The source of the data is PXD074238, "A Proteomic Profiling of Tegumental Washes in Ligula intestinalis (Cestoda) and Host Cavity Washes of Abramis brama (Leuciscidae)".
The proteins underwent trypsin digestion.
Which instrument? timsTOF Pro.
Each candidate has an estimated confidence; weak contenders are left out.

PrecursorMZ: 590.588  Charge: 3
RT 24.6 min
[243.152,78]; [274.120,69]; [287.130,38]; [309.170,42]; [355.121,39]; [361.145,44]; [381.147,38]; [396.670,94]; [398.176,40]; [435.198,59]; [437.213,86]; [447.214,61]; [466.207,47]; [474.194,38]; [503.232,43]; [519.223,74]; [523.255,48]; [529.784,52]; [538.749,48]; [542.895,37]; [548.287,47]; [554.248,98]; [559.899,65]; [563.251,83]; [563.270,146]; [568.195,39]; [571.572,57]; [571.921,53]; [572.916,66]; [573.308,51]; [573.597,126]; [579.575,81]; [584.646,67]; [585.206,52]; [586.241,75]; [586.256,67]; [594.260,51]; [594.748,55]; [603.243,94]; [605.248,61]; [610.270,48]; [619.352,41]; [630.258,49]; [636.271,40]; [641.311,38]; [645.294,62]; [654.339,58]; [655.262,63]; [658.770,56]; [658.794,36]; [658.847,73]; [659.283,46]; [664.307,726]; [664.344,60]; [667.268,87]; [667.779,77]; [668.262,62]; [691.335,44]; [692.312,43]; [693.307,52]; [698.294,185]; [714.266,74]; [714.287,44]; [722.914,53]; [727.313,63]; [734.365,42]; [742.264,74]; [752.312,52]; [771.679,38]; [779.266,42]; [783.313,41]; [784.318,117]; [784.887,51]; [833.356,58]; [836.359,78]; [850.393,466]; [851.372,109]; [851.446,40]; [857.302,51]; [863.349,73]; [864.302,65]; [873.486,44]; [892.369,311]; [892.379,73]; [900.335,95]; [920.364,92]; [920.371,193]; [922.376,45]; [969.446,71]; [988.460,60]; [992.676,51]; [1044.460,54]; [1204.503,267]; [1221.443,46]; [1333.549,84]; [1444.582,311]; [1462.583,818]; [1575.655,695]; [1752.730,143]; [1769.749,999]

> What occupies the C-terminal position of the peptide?
Arginine (R).

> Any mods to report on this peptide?
Modified: yes (carbamidomethylation on C6).

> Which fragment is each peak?
435.198	y3
563.270	y4
664.307	y5
850.393	y6
1044.460	y8
1204.503	y9
1333.549	y10
667.268	y10^2
1462.583	y11
1575.655	y12
437.213	b4
783.313	b7
920.371	b8
287.130	y2-17
833.356	y6-17
969.446	y7-18
658.770	y10-17^2
1444.582	y11-18
659.283	b11-18^2
892.369	a8
1769.749	precursor
355.121	internal C(+57.02)GH

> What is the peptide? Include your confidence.
GHIEEC(+57.02)GHWTQMER, 0.99

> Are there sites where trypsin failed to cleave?
Zero missed sites.

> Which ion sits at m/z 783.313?
The peak at m/z 783.313 belongs to b7, i.e. the first 7 residues (GHIEECG), charge 1+.